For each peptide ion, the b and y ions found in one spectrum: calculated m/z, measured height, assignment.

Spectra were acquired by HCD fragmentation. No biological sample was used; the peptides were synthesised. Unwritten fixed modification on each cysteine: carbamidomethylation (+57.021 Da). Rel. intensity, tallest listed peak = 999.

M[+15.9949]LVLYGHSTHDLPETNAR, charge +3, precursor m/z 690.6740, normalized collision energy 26
• pk 175.119 10 "y1"
• pk 261.127 380 "b2"
• pk 344.175 80 "y6^2+"
• pk 360.199 529 "y3"
• pk 461.247 50 "y4"
• pk 473.279 70 "b4"
• pk 526.760 40 "y9^2+"
• pk 577.283 10 "y10^2+"
• pk 578.284 30 "b10^2+"
• pk 590.289 30 "y5"
• pk 620.799 50 "y11^2+"
• pk 635.798 250 "b11^2+"
• pk 687.342 529 "y6"
• pk 689.329 130 "y12^2+"
• pk 692.340 210 "b12^2+"
• pk 717.840 330 "y13^2+"
• pk 799.371 539 "y14^2+"
• pk 855.911 999 "y15^2+"
• pk 905.448 809 "y16^2+"
• pk 915.453 80 "y8"
• pk 961.990 70 "y17^2+"
• pk 1018.503 10 "b9"
• pk 1052.512 30 "y9"
• pk 1153.560 20 "y10"
• pk 1240.592 20 "y11"
• pk 1383.673 10 "b12"

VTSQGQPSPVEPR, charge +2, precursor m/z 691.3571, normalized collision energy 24
• pk 201.123 70 "b2"
• pk 272.172 210 "y2"
• pk 391.214 10 "y7^2+"
• pk 401.214 70 "y3"
• pk 416.214 50 "b4"
• pk 473.235 30 "b5"
• pk 547.783 30 "y10^2+"
• pk 591.299 130 "y11^2+"
• pk 597.336 130 "y5"
• pk 601.294 230 "b6"
• pk 641.823 40 "y12^2+"
• pk 684.367 30 "y6"
• pk 781.420 999 "y7"
• pk 785.379 30 "b8"
• pk 909.479 50 "y8"
• pk 966.500 180 "y9"
• pk 981.500 20 "b10"
• pk 1094.559 20 "y10"
• pk 1110.543 50 "b11"
• pk 1181.591 50 "y11"

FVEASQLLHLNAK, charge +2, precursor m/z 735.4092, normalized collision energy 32
• pk 147.113 230 "y1"
• pk 218.150 180 "y2"
• pk 247.144 999 "b2"
• pk 332.193 350 "y3"
• pk 376.187 430 "b3"
• pk 445.277 360 "y4"
• pk 447.224 110 "b4"
• pk 512.301 70 "y9^2+"
• pk 534.256 40 "b5"
• pk 547.819 120 "y10^2+"
• pk 582.336 699 "y5"
• pk 612.341 320 "y11^2+"
• pk 661.875 120 "y12^2+"
• pk 695.420 470 "y6"
• pk 775.398 60 "b7"
• pk 808.504 340 "y7"
• pk 936.562 150 "y8"
• pk 1023.595 599 "y9"
• pk 1025.542 120 "b9"
• pk 1094.632 450 "y10"
• pk 1138.625 40 "b10"
• pk 1223.674 679 "y11"
• pk 1252.668 50 "b11"
• pk 1322.743 40 "y12"
• pk 1323.706 50 "b12"

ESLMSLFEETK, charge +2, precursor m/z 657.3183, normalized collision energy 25
• pk 147.113 40 "y1"
• pk 217.082 120 "b2"
• pk 248.160 90 "y2"
• pk 330.166 210 "b3"
• pk 377.203 70 "y3"
• pk 461.206 50 "b4"
• pk 492.739 70 "y8^2+"
• pk 506.246 160 "y4"
• pk 548.238 20 "b5"
• pk 549.281 50 "y9^2+"
• pk 653.314 470 "y5"
• pk 661.323 20 "b6"
• pk 766.398 320 "y6"
• pk 853.430 999 "y7"
• pk 984.471 450 "y8"
• pk 1097.555 130 "y9"
• pk 1184.587 20 "y10"

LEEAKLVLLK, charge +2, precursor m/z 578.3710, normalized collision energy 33
• pk 147.113 719 "y1"
• pk 243.134 999 "b2"
• pk 260.197 450 "y2"
• pk 357.268 30 "y6^2+"
• pk 372.177 270 "b3"
• pk 373.281 260 "y3"
• pk 392.234 20 "b7^2+"
• pk 392.786 100 "y7^2+"
• pk 443.214 130 "b4"
• pk 457.308 230 "y8^2+"
• pk 472.349 240 "y4"
• pk 521.829 500 "y9^2+"
• pk 571.309 130 "b5"
• pk 585.433 310 "y5"
• pk 684.393 230 "b6"
• pk 713.528 260 "y6"
• pk 783.461 350 "b7"
• pk 784.565 370 "y7"
• pk 896.545 350 "b8"
• pk 913.608 649 "y8"
• pk 1009.629 70 "b9"
• pk 1042.651 220 "y9"